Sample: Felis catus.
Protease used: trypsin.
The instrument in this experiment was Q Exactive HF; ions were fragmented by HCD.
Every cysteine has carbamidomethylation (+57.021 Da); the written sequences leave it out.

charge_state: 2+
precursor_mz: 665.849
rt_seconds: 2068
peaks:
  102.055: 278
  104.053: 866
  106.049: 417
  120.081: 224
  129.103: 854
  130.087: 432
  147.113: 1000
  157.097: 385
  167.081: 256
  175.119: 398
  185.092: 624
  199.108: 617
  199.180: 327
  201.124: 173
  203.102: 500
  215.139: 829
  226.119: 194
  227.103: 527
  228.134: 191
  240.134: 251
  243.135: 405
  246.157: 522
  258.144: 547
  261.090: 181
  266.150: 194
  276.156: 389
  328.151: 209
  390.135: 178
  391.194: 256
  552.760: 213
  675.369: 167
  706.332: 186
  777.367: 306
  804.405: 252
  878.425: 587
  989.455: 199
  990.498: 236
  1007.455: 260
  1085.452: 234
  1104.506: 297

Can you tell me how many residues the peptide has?
It contains 12 residues.

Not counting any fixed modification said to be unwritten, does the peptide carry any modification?
None.

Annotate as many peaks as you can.
- y1, 175.119
- y3, 391.194
- y6, 706.332
- y7, 777.367
- y8, 878.425
- y9, 1007.455
- y10, 1104.506
- y10++, 552.760
- y9-H2O, 989.455
- a2, 199.180
- imm. E, 102.055

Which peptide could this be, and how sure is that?
LLPETATVDSER
Estimated confidence: almost certain, 99%

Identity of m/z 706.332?
The identity of the m/z 706.332 peak is y6: the last 6 residues (TVDSER), charge 1+.

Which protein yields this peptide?
Sensitization to ricin complex subunit 2 (C17orf75, A0ABI7XT14), residues 134 to 145.

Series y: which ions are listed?
y1, y3, y6, y7, y8, y9 and y10.